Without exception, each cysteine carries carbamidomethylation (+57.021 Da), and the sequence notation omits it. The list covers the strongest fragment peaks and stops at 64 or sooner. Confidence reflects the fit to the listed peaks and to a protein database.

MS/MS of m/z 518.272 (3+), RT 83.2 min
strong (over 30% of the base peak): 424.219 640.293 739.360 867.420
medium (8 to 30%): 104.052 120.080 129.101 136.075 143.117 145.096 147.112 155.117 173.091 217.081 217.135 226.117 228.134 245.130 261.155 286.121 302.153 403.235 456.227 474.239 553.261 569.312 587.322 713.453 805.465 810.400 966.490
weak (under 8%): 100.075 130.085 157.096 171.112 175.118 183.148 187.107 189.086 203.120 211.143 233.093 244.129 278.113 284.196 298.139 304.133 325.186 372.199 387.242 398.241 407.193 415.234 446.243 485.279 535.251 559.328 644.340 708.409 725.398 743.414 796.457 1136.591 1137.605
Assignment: ATMLGIVGAVSEYNK - high, 99%
Elemental formula: C68H113N17O22S
Explained intensity: 83%
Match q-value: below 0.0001
Protein: Mitochondrial association factor 1 form a1 (MAF1a1, S8GJB7)
Protein positions: 342-356
Organism: Toxoplasma gondii
Ions assigned: y1+ at 147.112, y2+ at 261.155, y3+ at 424.219, y4+ at 553.261, y5+ at 640.293, y6+ at 739.360, y7+ at 810.400, y8+ at 867.420, y9+ at 966.490, y11+ at 1136.591, b2+ at 173.091, b3+ at 304.133, b5+ at 474.239, b6+ at 587.322, b8+ at 743.414, y1-H2O+ at 129.101, y1-NH3+ at 130.085, y2-NH3+ at 244.129, y3-NH3+ at 407.193, y4-H2O+ at 535.251, b3-H2O+ at 286.121, b5-H2O+ at 456.227, b6-H2O+ at 569.312, b8-H2O+ at 725.398, a2+ at 145.096, a5+ at 446.243, a6+ at 559.328, internal LG-CO at 143.117, internal VG at 157.096, internal LG at 171.112, internal VS at 187.107, internal SE-CO at 189.086, internal SE at 217.081, internal ML-CO at 217.135, internal VGA at 228.134, internal TM at 233.093, internal ML at 245.130, internal YN at 278.113, internal LGI at 284.196, internal MLG at 302.153, internal MLGI at 415.234, immonium M at 104.052, immonium Y at 136.075

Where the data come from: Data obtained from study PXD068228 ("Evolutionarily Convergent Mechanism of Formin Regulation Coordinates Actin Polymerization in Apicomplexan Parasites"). This sample is of Toxoplasma gondii ME49 origin. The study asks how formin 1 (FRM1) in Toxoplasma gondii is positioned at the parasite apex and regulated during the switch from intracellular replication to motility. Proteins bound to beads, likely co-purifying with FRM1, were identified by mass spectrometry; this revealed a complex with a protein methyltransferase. Sample details: strain: ME49; extract: in-gel tryptic digest. The protease here was trypsin. Spectra from Orbitrap Eclipse.